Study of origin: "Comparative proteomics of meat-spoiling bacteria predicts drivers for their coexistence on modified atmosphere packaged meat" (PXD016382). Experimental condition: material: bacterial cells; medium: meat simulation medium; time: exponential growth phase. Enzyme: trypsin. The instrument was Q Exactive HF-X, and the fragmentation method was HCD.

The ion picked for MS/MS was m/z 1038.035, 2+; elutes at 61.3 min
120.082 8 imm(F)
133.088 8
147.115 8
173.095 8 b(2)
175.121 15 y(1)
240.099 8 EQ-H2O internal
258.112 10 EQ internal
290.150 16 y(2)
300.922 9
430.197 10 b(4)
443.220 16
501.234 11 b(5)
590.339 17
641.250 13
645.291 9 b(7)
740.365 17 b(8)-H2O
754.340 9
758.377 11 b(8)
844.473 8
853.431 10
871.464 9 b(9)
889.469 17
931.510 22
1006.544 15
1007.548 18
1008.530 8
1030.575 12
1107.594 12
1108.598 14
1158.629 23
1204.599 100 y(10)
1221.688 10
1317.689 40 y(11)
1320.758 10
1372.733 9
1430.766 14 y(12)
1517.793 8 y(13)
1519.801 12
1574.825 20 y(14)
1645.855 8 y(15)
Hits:
  TAEQAGSIIPVEIS(fo)VFDDR - likely
Measured neutral mass: 2074.055 Da